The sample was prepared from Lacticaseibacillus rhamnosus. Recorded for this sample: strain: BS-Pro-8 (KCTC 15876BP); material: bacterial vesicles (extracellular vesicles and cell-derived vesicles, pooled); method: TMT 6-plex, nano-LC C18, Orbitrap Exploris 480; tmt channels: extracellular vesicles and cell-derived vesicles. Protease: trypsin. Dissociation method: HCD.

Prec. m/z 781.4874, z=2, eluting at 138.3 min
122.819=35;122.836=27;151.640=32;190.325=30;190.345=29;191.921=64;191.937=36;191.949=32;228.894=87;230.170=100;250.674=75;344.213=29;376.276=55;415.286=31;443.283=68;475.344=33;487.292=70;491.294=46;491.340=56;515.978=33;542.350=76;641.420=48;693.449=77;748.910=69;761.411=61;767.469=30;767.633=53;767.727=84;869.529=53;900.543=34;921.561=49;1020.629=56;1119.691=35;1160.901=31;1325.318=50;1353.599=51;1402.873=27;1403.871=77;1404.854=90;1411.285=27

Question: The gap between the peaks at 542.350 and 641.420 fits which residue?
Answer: The observed gap, 99.070, agrees with the residue mass of valine (V), 99.068.

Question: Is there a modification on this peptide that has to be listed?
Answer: Yes. Present: a TMT 6/10/11-plex tag on the N-terminus and a TMT 6/10/11-plex tag on K10.

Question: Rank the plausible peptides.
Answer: (+229.16)-NVVVIDFGLK(+229.16), confident, 99%

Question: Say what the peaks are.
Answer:
- 230.17: cleaved tag
- 344.21: b1
- 376.28: y1
- 415.29: a2
- 443.28: b2
- 542.35: b3
- 641.42: b4
- 693.45: y4
- 869.53: b6
- 921.56: y6
- 1020.63: y7
- 1119.69: y8

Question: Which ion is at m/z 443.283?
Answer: The m/z 443.283 peak is b2, meaning the first 2 residues (NV), charge 1+.

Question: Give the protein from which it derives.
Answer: Carbamoyl phosphate synthase small chain (carA, A0AAC9LVZ2), residues 169 to 178.

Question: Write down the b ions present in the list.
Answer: b1, b2, b3, b4 and b6.

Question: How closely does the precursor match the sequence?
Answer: Theoretical m/z = 781.4895, thus error = -2.7 ppm.